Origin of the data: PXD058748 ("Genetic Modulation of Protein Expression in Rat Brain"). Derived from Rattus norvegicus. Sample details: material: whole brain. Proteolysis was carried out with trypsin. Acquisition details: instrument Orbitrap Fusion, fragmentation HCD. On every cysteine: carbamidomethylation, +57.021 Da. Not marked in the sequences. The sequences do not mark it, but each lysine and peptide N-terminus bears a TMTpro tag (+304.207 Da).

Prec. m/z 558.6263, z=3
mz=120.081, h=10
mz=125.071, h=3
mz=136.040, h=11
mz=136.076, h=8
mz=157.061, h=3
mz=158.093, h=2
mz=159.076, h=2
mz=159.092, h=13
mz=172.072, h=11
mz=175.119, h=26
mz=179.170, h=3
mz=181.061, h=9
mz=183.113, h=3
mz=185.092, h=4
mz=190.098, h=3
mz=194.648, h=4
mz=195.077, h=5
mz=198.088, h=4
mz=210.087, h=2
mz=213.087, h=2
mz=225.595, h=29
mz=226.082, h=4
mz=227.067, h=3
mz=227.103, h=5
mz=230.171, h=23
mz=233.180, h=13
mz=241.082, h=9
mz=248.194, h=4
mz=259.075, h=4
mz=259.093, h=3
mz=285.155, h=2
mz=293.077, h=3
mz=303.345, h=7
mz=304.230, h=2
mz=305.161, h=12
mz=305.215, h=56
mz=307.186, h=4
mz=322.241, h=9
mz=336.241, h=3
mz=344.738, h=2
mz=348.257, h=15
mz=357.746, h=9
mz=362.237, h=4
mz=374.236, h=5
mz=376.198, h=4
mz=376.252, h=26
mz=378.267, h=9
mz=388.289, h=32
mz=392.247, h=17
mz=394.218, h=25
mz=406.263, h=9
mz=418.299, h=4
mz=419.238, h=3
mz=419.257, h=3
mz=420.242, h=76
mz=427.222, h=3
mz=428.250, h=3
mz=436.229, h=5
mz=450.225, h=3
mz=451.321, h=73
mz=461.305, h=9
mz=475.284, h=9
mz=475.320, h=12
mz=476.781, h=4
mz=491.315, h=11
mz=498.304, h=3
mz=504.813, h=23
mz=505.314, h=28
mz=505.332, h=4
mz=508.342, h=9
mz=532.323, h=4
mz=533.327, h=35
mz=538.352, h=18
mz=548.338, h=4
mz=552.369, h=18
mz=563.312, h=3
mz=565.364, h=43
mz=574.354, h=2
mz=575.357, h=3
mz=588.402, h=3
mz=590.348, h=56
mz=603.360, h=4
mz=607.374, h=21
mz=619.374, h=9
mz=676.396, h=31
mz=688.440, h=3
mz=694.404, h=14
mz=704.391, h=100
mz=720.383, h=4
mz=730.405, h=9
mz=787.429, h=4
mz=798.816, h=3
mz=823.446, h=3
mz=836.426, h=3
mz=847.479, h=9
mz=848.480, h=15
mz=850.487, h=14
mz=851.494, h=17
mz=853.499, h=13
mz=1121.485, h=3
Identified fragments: y1 +K 451.32 | y2 +N 565.36 | y3 +E 694.40 | y4 +E 823.45 | b1 +D 420.24 | b2 +L 533.33 | b3 +G 590.35 | b4 +N 704.39 | y2-NH3 548.34 | y3-H2O 676.40 | b5-CH4SO 787.43 | a1 392.25 | a2 505.33 | internal-LGN 285.16 | intact tag 305.22
Proposed peptides: {"DLGNM[Oxidation]EENK": "secure"}
PTMs: oxidation on M5
Elemental formula: C57[13C]14H118N14[15N]4O25S
Error: -1.0 ppm
Explained intensity: 42%
Species: Rattus norvegicus
Residues the ladder does not order: none